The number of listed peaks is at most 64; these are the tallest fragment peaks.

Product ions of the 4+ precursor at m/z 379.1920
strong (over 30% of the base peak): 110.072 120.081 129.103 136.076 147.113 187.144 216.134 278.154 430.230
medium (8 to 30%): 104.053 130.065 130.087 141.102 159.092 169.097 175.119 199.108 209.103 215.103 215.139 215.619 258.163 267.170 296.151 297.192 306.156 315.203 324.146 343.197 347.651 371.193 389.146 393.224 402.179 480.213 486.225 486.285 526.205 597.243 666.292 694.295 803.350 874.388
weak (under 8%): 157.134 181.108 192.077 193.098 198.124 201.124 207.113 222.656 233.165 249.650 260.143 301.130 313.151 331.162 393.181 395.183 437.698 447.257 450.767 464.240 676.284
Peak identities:
ion	m/z
immonium M	104.053
immonium H	110.072
y1-H2O	129.103
y1-NH3	130.087
internal PA-CO	141.102
y1	147.113
immonium W	159.092
internal PA	169.097
internal AH-CO	181.108
b2-H2O	198.124
b2-NH3	199.108
internal AH	209.103
internal VD	215.103
b4 2+	215.619
b2	216.134
y2-H2O	260.143
y2	278.154
internal HW-CO	296.151
b3-H2O	297.192
internal PAH	306.156
b3	315.203
internal HW	324.146
internal KVD	343.197
internal WSD	389.146
y3	393.181
internal AHW	395.183
y6 2+	402.179
b4	430.230
y7 2+	437.698
y4	480.213
y8 2+	486.225
internal HWSD	526.205
y5	666.292
internal PAHWSD	694.295
y6	803.350
y7	874.388
Sequence: SKVDIPAHWSDMK
Reliability: firm, 99%
Molecular formula: C67H104N18O20S
Theoretical neutral mass: 1512.7395 Da
Error: -0.4 ppm
Intensity explained: 71%
Cleavages seen: 11 of 12
Source protein: Protein mono-ADP-ribosyltransferase PARP14 (PARP14, Q460N5)
Species: Homo sapiens

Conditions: Material from Homo sapiens was analysed. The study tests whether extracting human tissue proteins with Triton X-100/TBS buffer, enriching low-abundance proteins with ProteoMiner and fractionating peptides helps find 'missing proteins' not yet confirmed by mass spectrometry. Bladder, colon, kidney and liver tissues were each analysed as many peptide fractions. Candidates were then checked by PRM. Sample details: material: bladder tissue; method: LC-MS/MS, Q Exactive HF. The protein sample was treated with trypsin for digestion. Acquired with HCD fragmentation.